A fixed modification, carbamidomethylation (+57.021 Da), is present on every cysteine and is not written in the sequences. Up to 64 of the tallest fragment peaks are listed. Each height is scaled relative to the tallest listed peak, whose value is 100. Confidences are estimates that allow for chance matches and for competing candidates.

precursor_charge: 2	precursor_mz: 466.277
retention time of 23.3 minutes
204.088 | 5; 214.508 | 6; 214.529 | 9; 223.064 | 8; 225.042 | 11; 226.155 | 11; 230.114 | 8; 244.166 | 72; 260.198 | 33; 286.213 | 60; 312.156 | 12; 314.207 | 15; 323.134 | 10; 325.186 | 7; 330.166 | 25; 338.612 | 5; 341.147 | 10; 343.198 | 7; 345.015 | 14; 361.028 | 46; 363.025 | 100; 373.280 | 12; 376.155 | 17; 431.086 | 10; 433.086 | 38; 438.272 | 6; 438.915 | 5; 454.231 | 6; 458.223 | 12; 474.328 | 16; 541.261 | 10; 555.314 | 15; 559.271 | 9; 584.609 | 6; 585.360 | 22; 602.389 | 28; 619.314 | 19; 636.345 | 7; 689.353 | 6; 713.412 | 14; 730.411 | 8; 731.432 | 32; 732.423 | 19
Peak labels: [(260.198, "y2"), (373.280, "y3"), (474.328, "y4"), (602.389, "y5"), (731.432, "y6"), (330.166, "b2"), (458.223, "b3"), (559.271, "b4"), (585.360, "y5-NH3"), (713.412, "y6-H2O"), (312.156, "b2-H2O"), (541.261, "b4-H2O"), (325.186, "internal QTL-H2O"), (343.198, "internal QTL")]
Candidates:
* K(lac)EQTLLK | 0.80
* K(lac)EQTLIK | 0.10
Observed mass: 930.539 Da

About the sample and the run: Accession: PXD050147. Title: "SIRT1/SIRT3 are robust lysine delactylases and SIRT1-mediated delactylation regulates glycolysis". Sample from Homo sapiens. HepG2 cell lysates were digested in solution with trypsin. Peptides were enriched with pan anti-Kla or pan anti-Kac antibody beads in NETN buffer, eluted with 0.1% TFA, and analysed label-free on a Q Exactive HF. Sample conditions: strain: HepG2; material: cells; health: hepatoblastoma; genotype: SIRT1 knockout; extract: lysine lactylation peptide enrichment (pan anti-Kla). Peptides were generated by digestion with trypsin. Acquisition details: instrument Q Exactive HF, fragmentation HCD.